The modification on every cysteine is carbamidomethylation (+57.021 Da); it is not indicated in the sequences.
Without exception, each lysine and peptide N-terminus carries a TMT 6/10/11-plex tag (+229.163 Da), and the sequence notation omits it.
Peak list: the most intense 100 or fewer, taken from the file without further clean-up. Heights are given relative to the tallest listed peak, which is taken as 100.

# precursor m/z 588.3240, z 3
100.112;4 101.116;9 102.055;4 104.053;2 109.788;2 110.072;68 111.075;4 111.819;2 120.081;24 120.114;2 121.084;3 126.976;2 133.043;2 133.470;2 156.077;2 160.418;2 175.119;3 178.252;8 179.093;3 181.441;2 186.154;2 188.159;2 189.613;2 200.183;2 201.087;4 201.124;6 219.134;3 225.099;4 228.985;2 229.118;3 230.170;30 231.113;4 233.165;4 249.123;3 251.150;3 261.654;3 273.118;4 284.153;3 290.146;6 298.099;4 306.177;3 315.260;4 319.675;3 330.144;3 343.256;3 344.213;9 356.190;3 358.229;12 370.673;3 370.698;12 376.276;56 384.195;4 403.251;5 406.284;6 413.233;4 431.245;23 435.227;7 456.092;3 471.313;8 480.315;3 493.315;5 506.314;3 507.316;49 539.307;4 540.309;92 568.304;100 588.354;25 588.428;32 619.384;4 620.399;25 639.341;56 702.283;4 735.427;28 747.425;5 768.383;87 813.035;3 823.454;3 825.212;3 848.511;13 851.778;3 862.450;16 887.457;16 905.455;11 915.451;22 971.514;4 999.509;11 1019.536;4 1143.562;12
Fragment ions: b3 at 568.304, a3 at 540.309, b5 at 768.383, H immonium at 110.072, y1 at 376.276, b4 at 639.341, y2 at 507.316, cleaved tag at 230.170, y4 at 735.427, y3 at 620.399, F immonium at 120.081, b2 at 431.245, b6 at 915.451, a6 at 887.457, y5 at 848.511, b8 at 1143.562, b1 at 344.213, internal LD-CO at 201.124, a2 at 403.251, internal SH at 225.099, H immonium 13C at 111.075, b2-H2O at 413.233, E immonium at 102.055, internal AE at 201.087, internal LD at 229.118, F immonium 13C at 121.084, M immonium at 104.053
ID: NSHAEFLDIMK (very high, 99%)
Theoretical neutral mass: 1761.9489 Da | Error: +0.7 ppm | Bonds covered: 10 of 10 | Species: Homo sapiens | Precursor neutral mass: 1761.950 Da

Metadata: Organism: Homo sapiens. Sample conditions: material: secretome (cell culture supernatant). Proteolysis was carried out with trypsin. Source instrument: Q Exactive.